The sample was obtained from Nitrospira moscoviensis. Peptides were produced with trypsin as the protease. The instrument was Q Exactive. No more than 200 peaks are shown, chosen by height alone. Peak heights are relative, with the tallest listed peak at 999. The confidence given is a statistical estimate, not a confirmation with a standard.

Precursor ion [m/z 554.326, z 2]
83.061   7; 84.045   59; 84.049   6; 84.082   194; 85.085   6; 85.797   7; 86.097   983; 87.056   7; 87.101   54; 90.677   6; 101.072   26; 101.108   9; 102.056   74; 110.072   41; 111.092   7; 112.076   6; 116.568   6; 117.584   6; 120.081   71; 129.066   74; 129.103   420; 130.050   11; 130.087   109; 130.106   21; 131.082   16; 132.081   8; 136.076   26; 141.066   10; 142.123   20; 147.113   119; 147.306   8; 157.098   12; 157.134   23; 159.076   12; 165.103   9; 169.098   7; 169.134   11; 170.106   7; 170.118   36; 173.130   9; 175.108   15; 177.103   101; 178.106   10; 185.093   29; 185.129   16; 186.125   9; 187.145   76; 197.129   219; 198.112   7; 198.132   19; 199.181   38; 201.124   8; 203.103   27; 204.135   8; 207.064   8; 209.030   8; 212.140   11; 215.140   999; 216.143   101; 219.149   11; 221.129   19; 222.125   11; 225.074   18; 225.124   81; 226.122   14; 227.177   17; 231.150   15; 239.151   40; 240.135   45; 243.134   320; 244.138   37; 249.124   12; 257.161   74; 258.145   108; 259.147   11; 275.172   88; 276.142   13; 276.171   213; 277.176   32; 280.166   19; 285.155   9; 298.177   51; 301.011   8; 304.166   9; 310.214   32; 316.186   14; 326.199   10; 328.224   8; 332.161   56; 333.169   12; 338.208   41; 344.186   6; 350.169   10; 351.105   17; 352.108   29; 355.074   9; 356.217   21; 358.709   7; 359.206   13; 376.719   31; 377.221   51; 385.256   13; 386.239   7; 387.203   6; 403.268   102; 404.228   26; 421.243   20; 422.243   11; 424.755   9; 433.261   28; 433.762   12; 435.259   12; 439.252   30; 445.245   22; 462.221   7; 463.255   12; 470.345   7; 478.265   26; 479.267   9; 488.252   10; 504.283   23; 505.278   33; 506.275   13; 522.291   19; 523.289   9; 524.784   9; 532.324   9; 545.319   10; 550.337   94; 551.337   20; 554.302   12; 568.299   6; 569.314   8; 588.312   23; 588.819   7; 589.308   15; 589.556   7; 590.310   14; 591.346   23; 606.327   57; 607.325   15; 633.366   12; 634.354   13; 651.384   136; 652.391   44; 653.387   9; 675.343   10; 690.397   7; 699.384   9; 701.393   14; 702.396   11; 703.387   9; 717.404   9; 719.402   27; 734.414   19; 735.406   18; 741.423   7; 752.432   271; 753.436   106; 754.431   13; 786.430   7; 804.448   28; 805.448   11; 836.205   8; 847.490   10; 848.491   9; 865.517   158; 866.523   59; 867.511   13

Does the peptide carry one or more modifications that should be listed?
None to report.

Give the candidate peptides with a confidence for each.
{"EIITTFKQK": "99%"}

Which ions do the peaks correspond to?
215.14: a2, 86.10: imm. L/I, 129.10: y1-H2O, 243.13: b2, 752.43: y6, 276.17: int(FK), 84.08: imm. K-NH3, 865.52: y7, 651.38: y5, 147.11: y1, 130.09: y1-NH3, 258.15: y2-NH3, 753.44: y6 iso1, 403.27: y3, 216.14: a2 iso1, 550.34: y4, 275.17: y2, 225.12: b2-H2O, 102.06: a1, 257.16: y2-H2O, 120.08: imm. F, 866.52: y7 iso1, 84.05: imm. E-H2O, 87.10: imm. L/I iso1, 298.18: int(ITT-H2O), 377.22: int(TFK), 652.39: y5 iso1, 338.21: b3-H2O, 199.18: int(II-CO), 244.14: b2 iso1, 505.28: int(TFKQ), 277.18: int(FK) iso1, 376.72: y6(2+), 439.25: b4-H2O, 185.09: int(TT-H2O), 433.26: y7(2+), 203.10: int(TT), 478.27: int(TTFK), 101.07: imm. Q, 404.23: int(FKQ), 130.11: y1-H2O iso1, 356.22: b3, 551.34: y4 iso1, 221.13: int(TF-CO), 735.41: y6-NH3, 227.18: int(II), 175.11: int(TT-CO), 316.19: int(ITT), 359.21: int(TFK-H2O), 385.26: y3-H2O, 634.35: y5-NH3, 463.26: int(ITTF), 433.76: y7(2+) iso1, 249.12: int(TF), 259.15: y2-NH3 iso1, 326.20: y5(2+), 545.32: precursor-H2O(2+), 101.11: imm. K, 532.32: y4-H2O, 479.27: int(TTFK) iso1, 328.22: a3, 386.24: y3-NH3, 85.09: imm. K-NH3 iso1

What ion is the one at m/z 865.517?
The peak at m/z 865.517 is y7: the last 7 residues (ITTFKQK), charge 1+.